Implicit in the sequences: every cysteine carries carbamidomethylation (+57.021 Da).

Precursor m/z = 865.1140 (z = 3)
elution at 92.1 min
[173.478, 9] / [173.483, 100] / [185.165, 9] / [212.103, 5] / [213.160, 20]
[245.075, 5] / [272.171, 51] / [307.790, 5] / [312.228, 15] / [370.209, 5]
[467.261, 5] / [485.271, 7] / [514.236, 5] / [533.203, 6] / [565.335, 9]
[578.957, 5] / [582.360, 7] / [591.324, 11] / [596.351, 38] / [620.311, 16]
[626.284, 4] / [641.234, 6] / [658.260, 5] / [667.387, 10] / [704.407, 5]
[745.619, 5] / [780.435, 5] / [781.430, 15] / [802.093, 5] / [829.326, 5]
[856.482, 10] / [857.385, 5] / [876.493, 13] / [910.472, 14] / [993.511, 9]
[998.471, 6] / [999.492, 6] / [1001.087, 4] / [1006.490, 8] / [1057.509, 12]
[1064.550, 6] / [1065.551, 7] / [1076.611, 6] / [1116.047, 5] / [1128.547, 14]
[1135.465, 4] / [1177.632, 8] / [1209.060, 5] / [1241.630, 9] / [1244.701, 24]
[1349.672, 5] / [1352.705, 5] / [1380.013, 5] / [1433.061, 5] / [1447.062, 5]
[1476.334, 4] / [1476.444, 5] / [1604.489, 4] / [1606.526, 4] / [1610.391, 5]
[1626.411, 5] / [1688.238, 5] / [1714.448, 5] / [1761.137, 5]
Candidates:
1. VLVVGNPCNTNALIAM(ox)ENAPNIPR: 90%
Modifications: oxidation on M16 | Formula: C110H185N33O35S2 | Theoretical neutral mass: 2592.3152 Da | Order taken from the database: V1-L2, V4-N6, P7-L13, P20-I22, P23-R24
Assigned peaks:
y2	272.171
y5	596.351
y6	667.387
y7	781.430
y8	910.472
y9	1057.509
y10	1128.547
y11	1241.630
y18^2	1006.490
b2	213.160
b3	312.228
b6	582.360
b13	1352.705
y9-CH4SO	993.511
y10-CH4SO	1064.550
y11-CH4SO	1177.632
b6-NH3	565.335
a2	185.165
VVGN internal	370.209
PCNTNA internal	658.260
y10-CH4SO 13C	1065.551

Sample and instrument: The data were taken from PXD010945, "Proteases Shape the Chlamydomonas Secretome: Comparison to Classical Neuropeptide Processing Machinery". Sample species: Chlamydomonas reinhardtii. Soluble secretome of mating Chlamydomonas reinhardtii gametes (plus and minus mixed) was analysed to find proteases and cleaved extracellular matrix proteins such as pherophorins. Proteins were fractionated by SDS-PAGE gel slices and identified by LC-MS/MS. Runs are replicate secretome preparations without a comparison between conditions. Sample conditions: material: soluble secretome of mating gametes; extract: SDS-PAGE gel slice, tryptic digest. The proteins underwent trypsin digestion. Instrument: Orbitrap Fusion (fragmentation by HCD).